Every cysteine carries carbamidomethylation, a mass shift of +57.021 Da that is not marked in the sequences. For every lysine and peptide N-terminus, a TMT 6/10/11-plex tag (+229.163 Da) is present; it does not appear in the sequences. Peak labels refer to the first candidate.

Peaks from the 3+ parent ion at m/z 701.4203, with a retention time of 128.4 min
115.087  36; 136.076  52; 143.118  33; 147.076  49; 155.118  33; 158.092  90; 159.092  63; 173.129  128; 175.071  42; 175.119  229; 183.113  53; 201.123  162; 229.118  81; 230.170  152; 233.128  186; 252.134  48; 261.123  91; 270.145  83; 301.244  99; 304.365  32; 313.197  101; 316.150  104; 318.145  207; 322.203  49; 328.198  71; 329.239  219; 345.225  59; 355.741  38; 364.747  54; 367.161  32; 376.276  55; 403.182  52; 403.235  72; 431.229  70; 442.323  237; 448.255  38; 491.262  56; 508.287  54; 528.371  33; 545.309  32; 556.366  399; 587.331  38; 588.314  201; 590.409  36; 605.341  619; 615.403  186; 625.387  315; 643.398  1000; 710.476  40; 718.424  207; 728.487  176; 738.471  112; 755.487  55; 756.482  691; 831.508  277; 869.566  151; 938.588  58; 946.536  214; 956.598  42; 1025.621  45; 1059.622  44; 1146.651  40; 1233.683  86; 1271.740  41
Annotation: 175.119 (y1+ +R); 345.225 (y3+ +GL); 508.287 (y4+ +Y); 605.341 (y5+ +P); 718.424 (y6+ +L); 831.508 (y7+ +L); 946.536 (y8+ +D); 1059.622 (y9+ +L); 1146.651 (y10+ +S); 1233.683 (y11+ +S); 329.239 (b1+ +V); 442.323 (b2+ +L); 556.366 (b3+ +N); 643.398 (b4+ +S); 756.482 (b5+ +I); 869.566 (b6+ +I); 956.598 (b7+ +S); 1271.740 (b10+ +SLD); 158.092 (y1-NH3+); 328.198 (y3-NH3+); 491.262 (y4-NH3+); 588.314 (y5-NH3+); 625.387 (b4-H2O+); 738.471 (b5-H2O+); 938.588 (b7-H2O+); 1025.621 (b8-H2O+); 301.244 (a1+); 528.371 (a3+); 615.403 (a4+); 728.487 (a5+); 147.076 (internal SS-CO); 173.129 (internal SI-CO); 175.071 (internal SS); 183.113 (internal SI-H2O); 201.123 (internal SI); 229.118 (internal LD); 233.128 (internal PY-CO); 261.123 (internal PY); 316.150 (internal SLD); 318.145 (internal PYG); 403.182 (internal SSLD); 431.229 (internal LPYG); 136.076 (imm(Y)); 230.170 (whole tag)
Interpretation: VLNSIISSLDLLPYGLR (confidence 99%)
Modified residues: only the fixed ones
Molecular formula: C94[13C]4H165N22[15N]O27
Monoisotopic mass: 2101.2350 Da
Precursor mass error: +1.9 ppm
Explained intensity: 89%
Bonds covered: 15 of 16
Source protein: Ras GTPase-activating-like protein IQGAP2 (IQGAP2, Q13576)
Residues: 1058-1074
Protein's organism: Homo sapiens
Precursor neutral mass: 2101.239 Da
Order not shown by the fragments: G15-L16

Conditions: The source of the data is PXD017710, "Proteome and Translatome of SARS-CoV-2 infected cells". The sample material stems from Homo sapiens. Sample conditions: run type: fraction series; material: cells; fraction: 8. Protease used: trypsin. Fragmentation: HCD; instrument: Q Exactive HF.